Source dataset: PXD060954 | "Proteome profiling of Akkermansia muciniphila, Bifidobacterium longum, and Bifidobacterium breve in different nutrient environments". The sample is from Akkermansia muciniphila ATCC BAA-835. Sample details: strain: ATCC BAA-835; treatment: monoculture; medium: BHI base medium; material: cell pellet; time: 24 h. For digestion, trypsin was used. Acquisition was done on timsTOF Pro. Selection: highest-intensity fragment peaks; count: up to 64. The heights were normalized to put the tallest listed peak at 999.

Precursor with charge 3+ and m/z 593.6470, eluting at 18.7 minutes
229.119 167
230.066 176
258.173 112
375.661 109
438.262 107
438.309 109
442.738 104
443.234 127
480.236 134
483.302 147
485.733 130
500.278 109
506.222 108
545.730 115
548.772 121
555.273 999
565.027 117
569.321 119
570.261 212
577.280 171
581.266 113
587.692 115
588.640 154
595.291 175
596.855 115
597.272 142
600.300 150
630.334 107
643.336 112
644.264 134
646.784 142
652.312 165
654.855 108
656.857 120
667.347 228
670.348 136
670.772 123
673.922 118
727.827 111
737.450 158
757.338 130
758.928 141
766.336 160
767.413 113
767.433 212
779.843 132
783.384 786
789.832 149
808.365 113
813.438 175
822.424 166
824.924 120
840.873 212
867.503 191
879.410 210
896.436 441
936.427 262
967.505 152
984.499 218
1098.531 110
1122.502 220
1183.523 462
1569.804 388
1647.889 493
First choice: MNEVKPIALDLSSYAK (prob. 90%)
Mods: none
Theoretical neutral mass: 1777.9284 Da
Error: -5.2 ppm
Matched intensity: 23%
Backbone bonds with an ion: 5 of 15
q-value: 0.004
Protein match: Secreted protein (Amuc_1767, B2UMM9)
Peak assignments: {"438.309": "VKPI internal", "555.273": "y5", "767.433": "y14++", "783.384": "y7", "967.505": "y9", "1647.889": "y15"}